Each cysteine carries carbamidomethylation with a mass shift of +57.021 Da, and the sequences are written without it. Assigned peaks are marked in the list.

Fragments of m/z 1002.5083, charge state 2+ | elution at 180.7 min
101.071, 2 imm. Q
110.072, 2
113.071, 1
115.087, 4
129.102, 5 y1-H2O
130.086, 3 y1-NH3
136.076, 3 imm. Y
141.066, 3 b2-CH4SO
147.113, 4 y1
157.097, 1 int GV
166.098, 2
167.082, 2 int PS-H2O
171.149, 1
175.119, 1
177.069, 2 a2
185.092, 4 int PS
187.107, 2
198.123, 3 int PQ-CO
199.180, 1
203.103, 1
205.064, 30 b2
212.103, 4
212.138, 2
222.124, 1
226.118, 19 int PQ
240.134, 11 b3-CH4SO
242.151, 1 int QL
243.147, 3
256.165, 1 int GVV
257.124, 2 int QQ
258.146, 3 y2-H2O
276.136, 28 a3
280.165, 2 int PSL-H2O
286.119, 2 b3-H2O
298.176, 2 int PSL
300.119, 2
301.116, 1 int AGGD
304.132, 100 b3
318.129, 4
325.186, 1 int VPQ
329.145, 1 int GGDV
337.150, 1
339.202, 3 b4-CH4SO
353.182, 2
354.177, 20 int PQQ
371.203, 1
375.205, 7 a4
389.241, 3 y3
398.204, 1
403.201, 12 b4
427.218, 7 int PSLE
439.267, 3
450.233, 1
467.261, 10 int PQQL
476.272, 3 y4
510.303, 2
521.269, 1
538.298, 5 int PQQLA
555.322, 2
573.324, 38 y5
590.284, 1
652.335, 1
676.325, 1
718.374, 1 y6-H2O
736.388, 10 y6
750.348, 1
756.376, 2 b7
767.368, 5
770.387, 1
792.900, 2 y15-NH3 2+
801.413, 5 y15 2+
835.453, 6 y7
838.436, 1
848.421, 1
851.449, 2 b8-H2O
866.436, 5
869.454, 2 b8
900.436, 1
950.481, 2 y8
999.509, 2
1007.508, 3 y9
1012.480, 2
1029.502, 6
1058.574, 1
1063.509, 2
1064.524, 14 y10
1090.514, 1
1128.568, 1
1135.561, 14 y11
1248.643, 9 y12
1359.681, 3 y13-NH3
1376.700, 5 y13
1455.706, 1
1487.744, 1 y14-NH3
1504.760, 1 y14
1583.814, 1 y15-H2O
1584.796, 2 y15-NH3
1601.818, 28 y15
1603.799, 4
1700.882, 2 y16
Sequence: M(+15.99)GVVPQQLAGGDVYPSLEK
Match confidence: 99%
Elemental formula: C88H142N22O29S
Monoisotopic mass: 2003.0034 Da
Backbone bonds with an ion: 16 of 18
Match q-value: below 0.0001
Precursor neutral mass: 2003.002 Da

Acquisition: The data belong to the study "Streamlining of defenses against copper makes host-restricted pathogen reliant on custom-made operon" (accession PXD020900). The sample material stems from Bordetella bronchiseptica. Sample conditions: material: cells; medium: Stainer-Scholte medium. The peptides result from digestion with trypsin. Spectrometer: Q Exactive.